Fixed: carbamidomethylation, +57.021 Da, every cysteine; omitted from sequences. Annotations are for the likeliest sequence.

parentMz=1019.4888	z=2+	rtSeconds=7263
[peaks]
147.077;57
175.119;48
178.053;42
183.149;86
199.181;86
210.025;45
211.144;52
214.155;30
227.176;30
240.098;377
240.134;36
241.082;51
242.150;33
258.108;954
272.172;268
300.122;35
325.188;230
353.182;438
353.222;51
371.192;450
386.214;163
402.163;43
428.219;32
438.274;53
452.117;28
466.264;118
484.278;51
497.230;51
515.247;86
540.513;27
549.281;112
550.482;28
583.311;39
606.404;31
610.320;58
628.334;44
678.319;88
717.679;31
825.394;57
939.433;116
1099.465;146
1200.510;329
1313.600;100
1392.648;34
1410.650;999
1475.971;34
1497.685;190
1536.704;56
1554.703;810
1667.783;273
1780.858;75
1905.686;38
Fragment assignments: 175.119 y1 +R | 272.172 y2 +P | 386.214 y3 +N | 549.281 y4 +Y | 678.319 y5 +E | 825.394 y6 +F | 939.433 y7 +N | 1099.465 y8 +C | 1200.510 y9 +T | 1313.600 y10 +I | 1410.650 y11 +P | 1497.685 y12 +S | 1554.703 y13 +G | 1667.783 y14 +I | 1780.858 y15 +I | 258.108 b2 +EQ | 371.192 b3 +I | 484.278 b4 +I | 628.334 b6 +GS | 1392.648 y11-H2O | 1536.704 y13-H2O | 240.098 b2-H2O | 241.082 b2-NH3 | 353.182 b3-H2O | 466.264 b4-H2O | 610.320 b6-H2O | 183.149 int(PI-CO) | 199.181 int(II-CO) | 211.144 int(PI) | 214.155 int(QI-CO) | 227.176 int(II) | 242.150 int(QI)
Putative peptide: EQIIGSPITCNFEYNPR - very strong
Modified residues: only the fixed ones | Chemical formula: C89H136N24O29S | Error: +0.2 ppm | Backbone bonds with an ion: 15 of 16 | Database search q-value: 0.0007 | From protein: Uncharacterized protein (LtaPh_2005800, A0A640KL05) | Protein's organism: Leishmania tarentolae | Precursor neutral mass: 2036.963 Da | Residues the ladder does not order: E1-Q2

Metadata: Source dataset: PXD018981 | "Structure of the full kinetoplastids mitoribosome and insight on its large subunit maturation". Species listed for the study: Leishmania tarentolae and Trypanosoma cruzi cruzi. Proteins precipitated in cold ammonium acetate/methanol, digested with trypsin, analysed by nanoLC-MS/MS on a Q Exactive Plus with EASY-nanoLC 1000, label-free. Digestion enzyme: trypsin.